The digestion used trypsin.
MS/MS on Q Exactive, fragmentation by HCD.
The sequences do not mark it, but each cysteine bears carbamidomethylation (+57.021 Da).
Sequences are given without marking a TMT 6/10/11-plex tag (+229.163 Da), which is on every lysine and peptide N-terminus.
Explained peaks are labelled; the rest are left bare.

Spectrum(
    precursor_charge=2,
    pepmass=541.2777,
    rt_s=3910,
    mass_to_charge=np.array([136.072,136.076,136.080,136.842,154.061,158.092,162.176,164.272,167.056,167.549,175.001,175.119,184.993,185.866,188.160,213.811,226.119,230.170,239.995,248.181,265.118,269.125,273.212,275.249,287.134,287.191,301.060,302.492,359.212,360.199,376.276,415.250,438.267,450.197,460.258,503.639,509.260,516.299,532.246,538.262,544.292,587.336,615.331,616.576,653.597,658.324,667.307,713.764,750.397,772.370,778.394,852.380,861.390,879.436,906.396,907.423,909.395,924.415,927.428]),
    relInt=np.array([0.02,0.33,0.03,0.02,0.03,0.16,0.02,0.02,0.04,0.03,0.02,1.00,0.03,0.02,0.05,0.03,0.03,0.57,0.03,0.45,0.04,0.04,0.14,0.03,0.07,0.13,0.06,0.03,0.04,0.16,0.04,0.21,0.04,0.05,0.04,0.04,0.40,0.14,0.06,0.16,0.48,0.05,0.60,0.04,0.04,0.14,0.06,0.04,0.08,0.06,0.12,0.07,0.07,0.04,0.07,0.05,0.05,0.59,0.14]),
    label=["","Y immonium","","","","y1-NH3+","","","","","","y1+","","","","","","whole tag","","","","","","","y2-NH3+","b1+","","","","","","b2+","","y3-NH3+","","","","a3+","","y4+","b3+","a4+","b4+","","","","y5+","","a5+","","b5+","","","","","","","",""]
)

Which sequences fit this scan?
#1 GQEAYER (almost certain)

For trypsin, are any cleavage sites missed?
The peptide contains none.